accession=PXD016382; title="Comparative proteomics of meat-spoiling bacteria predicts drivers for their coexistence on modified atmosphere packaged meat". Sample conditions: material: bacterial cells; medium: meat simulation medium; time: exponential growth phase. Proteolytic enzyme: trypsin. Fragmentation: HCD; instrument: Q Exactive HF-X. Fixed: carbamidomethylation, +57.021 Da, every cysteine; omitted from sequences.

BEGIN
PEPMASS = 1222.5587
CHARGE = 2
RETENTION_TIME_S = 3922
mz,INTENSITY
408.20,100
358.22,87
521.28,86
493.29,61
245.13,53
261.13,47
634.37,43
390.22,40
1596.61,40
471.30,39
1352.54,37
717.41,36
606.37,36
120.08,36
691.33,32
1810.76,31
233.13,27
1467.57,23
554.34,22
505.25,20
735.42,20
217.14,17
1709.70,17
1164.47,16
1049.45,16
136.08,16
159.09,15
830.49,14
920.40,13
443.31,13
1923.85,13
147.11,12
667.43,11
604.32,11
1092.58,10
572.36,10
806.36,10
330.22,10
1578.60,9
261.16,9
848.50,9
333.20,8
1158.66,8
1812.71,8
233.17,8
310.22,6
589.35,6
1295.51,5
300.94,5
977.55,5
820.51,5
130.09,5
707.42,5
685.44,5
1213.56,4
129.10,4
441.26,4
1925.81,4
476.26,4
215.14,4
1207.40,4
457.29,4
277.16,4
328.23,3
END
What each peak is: b3+ at 408.20; internal PFI at 358.22; b4+ at 521.28; a4+ at 493.29; internal PF at 245.13; b2+ at 261.13; b5+ at 634.37; y3+ at 390.22; y13+ at 1596.61; internal PFII at 471.30; y11+ at 1352.54; b6-H2O+ at 717.41; a5+ at 606.37; immonium F at 120.08; y5+ at 691.33; y15+ at 1810.76; a2+ at 233.13; y12+ at 1467.57; y4+ at 505.25; b6+ at 735.42; internal PF-CO at 217.14; y14+ at 1709.70; y9+ at 1164.47; y8+ at 1049.45; immonium Y at 136.08; immonium W at 159.09; b7-H2O+ at 830.49; y7+ at 920.40; y16+ at 1923.85; y1+ at 147.11; b9+ at 1092.58; internal PFIIT at 572.36; y6+ at 806.36; y13-H2O+ at 1578.60; internal FI at 261.16; b7+ at 848.50; y2+ at 333.20; internal FI-CO at 233.17; internal IIT-H2O at 310.22; y10+ at 1295.51; b8+ at 977.55; a7+ at 820.51; y1-NH3+ at 130.09; a6+ at 707.42; internal PFIITI at 685.44; prec-H2O++ at 1213.56; y1-H2O+ at 129.10; internal IT at 215.14; internal IIT at 328.23
Possible peptides:
* YPFIITIEDGMDENDWDGWK: 99%
Calculated monoisotopic mass: 2443.0678 Da | Precursor mass error: +14.3 ppm | Intensity explained: 91% | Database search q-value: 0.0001 | Precursor neutral mass: 2443.103 Da | Stretches of unproven order: Y1-P2